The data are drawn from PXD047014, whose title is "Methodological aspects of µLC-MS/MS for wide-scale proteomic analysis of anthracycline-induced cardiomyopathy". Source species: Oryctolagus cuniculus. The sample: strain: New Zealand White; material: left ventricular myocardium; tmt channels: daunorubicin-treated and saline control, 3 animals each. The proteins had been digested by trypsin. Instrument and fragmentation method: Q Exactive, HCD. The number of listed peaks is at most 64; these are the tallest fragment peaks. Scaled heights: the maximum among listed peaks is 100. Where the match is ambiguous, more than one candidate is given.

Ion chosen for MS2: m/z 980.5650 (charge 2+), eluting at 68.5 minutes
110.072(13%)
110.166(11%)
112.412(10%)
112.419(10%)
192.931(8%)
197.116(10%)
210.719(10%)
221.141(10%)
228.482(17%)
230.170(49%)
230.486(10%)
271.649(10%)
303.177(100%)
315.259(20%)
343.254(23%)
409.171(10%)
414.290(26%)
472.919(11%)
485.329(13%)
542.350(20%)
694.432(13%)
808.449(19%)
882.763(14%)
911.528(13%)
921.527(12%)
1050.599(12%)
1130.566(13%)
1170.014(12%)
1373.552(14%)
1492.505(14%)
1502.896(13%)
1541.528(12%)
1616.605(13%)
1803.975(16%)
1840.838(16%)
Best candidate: [+229.1629]-LAAGHELQPLAIVDQR - confident, 99%
PTMs: a TMT 6/10/11-plex tag on the N-terminus | Calculated monoisotopic mass: 1959.1104 Da | Intensity explained: 52% | Backbone bonds with an ion: 8 of 15 | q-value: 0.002 | From protein: Gap junction alpha-1 protein (GJA1, Q6TYA7) | Taxon: Oryctolagus cuniculus | Neutral mass: 1959.115 Da | Order taken from the database: H5-E6, P9-D14, Q15-R16
Peak assignments:
110.072,H immonium
230.170,tag ion
303.177,y2
315.259,a1
343.254,b1
414.290,b2
485.329,b3
542.350,b4
808.449,b6
911.528,y8
921.527,b7